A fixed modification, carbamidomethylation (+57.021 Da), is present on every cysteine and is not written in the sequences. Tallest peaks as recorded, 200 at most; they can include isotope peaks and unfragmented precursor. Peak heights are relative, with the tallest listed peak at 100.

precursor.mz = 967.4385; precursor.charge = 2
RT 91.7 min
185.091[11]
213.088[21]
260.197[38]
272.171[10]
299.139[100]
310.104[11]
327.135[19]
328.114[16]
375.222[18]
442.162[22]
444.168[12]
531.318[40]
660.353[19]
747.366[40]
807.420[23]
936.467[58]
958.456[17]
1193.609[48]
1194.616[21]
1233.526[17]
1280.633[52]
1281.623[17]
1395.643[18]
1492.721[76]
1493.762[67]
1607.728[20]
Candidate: YYDPDSGSIEFEGVDLK (confidence 99%)
Mods: none
Chemical formula: C87H124N18O32
Monoisotopic mass: 1932.8629 Da
Precursor mass error: -0.2 ppm
Intensity explained: 77%
Protein match: ABC transporter (THAPSDRAFT_22016, B8BWG8)
Residues the ladder does not order: G7-I9, G13-V14, L16-K17
Ion assignments:
a2	299.139
y14	1492.721
y8	936.467
y12	1280.633
y11	1193.609
y5	531.318
y2	260.197
y7	807.420
b3	442.162
int DP	213.088
y11+i	1194.616
y15	1607.728
b2	327.135
y6	660.353
y13	1395.643
y3	375.222
int DPD	328.114
int DP-CO	185.091

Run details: Experimental condition: organism: Thalassiosira pseudonana; strain: CCMP1335; material: whole cells; treatment: cobalt added (no zinc); time: log phase; medium: EDTA-buffered trace metal seawater medium. Peptides were produced with trypsin as the protease. The peptides were measured on Q Exactive.